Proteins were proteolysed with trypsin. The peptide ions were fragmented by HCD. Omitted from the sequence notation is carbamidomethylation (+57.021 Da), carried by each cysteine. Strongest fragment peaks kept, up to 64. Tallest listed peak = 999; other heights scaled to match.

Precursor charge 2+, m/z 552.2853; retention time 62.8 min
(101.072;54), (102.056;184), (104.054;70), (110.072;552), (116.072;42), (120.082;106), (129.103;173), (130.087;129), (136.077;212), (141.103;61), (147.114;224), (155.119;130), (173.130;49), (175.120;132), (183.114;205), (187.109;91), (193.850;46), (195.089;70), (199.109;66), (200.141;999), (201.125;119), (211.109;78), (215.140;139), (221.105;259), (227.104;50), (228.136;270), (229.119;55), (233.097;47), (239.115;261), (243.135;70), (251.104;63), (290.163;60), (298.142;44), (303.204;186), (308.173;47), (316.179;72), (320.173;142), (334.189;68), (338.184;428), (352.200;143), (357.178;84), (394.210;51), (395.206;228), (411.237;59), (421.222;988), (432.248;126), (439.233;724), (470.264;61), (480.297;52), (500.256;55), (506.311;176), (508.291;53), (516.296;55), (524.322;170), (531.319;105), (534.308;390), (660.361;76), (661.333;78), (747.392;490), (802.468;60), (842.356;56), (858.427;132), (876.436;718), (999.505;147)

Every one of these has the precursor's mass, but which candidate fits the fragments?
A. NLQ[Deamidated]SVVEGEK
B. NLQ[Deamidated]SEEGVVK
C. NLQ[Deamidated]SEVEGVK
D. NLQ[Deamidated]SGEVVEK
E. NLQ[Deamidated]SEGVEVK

NLQ[Deamidated]SEVEGVK (C). The b and y ions that match come to 6 for A, 7 for B, 9 for C, 6 for D and 7 for E.

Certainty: very high
Fragment assignments: 147.11 (y1 +K), 303.20 (y3 +GV), 432.25 (y4 +E), 531.32 (y5 +V), 660.36 (y6 +E), 747.39 (y7 +S), 876.44 (y8 +Q[Deamidated]), 228.14 (b2 +NL), 357.18 (b3 +Q[Deamidated]), 129.10 (y1-H2O), 130.09 (y1-NH3), 858.43 (y8-H2O), 211.11 (b2-NH3), 200.14 (a2), 102.06 (Imm-E)